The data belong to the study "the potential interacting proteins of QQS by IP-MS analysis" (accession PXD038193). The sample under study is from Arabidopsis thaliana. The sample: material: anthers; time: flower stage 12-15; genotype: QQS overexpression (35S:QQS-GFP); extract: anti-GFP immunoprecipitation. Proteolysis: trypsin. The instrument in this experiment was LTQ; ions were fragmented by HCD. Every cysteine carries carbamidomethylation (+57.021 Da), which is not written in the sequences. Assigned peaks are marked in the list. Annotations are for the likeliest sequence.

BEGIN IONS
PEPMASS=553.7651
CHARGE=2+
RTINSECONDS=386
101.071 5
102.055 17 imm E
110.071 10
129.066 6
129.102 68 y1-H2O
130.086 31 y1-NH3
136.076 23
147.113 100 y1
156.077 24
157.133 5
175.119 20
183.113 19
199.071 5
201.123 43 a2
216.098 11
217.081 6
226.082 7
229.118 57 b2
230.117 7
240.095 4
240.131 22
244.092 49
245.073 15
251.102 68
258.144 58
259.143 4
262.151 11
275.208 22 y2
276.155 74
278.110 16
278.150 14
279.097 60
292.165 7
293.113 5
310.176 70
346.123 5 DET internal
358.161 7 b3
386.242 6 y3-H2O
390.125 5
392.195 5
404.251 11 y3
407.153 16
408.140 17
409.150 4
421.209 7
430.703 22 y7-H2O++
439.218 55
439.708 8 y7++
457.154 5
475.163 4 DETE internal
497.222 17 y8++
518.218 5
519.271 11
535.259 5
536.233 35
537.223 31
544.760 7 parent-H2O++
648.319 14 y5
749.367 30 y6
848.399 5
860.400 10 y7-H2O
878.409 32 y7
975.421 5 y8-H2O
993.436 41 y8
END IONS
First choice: LDETEDEKK
How sure: 99%
Next best: none found
PTMs: none | Bond coverage: 7 of 8 | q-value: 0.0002 | Neutral mass: 1105.516 Da